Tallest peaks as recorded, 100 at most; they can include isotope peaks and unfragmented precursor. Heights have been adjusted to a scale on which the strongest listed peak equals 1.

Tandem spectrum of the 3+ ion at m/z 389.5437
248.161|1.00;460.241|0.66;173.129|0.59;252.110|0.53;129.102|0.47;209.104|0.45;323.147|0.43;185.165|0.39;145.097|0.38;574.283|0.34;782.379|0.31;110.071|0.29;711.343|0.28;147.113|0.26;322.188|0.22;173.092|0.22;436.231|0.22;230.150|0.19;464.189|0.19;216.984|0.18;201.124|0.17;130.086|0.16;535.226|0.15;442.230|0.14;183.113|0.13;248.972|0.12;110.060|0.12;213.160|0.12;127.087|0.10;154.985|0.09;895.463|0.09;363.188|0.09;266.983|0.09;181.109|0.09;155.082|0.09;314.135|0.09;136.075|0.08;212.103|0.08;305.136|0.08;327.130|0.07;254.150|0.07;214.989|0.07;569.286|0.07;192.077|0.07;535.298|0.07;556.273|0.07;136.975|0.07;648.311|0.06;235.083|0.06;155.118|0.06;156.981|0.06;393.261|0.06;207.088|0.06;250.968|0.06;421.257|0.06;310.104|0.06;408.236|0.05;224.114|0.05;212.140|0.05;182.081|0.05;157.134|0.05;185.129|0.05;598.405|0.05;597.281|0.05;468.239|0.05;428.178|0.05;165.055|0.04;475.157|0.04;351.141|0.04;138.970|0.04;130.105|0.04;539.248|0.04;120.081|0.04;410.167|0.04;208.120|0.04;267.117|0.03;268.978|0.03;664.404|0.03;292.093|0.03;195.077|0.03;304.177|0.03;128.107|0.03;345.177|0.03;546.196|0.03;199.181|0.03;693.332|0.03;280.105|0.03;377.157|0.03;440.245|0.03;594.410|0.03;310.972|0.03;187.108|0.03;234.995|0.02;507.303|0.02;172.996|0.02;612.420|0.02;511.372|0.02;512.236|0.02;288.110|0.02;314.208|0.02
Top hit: ATVIAHNPDTK 99%
Modified residues: none
Molecular formula: C50H83N15O17
Monoisotopic mass: 1165.6091 Da
Mass error: +0.1 ppm
Matched intensity: 53%
Bond coverage: 9 of 10
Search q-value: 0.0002
Protein: Large ribosomal subunit protein uL2 (rpl-8, Q9XVF7)
Position in protein: 134-144
Protein's organism: Caenorhabditis elegans
Measured neutral mass: 1165.609 Da
Specificity: one end was not made by the enzyme
Stretches of unproven order: A1-T2
Assignments:
ion	m/z
Imm-H	110.071
y1-H2O	129.102
y1-NH3	130.086
y1-H2O M+1	130.105
a2	145.097
y1	147.113
b2-H2O	155.082
b2	173.092
y2-H2O	230.150
y2	248.161
b3-H2O	254.150
PDT internal	314.135
TVI internal	314.208
IAH internal	322.188
AHN internal	323.147
NPD internal	327.130
y3-H2O	345.177
y3	363.188
VIAH internal	421.257
NPDT internal	428.178
IAHN internal	436.231
y4-H2O	442.230
y4	460.241
HNPD internal	464.189
y5-H2O	556.273
y5	574.283
y6-H2O	693.332
y6	711.343
y7	782.379
y8	895.463

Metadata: The sample is from Caenorhabditis elegans. Conditions of this sample: strain: syp-4::ha(ie29); gfp::cosa-1(meIs8); genotype: HA-tagged SYP-4, GFP-tagged COSA-1; material: meiotic nuclei from germline; time: young adult (48 hours after L1); medium: peptone-enriched nematode growth medium with E. coli OP50; treatment: bait: anti-HA antibody (SYP-4::HA); extract: anti-HA immunoprecipitation, in-gel digestion. Proteins were digested with chymotrypsin.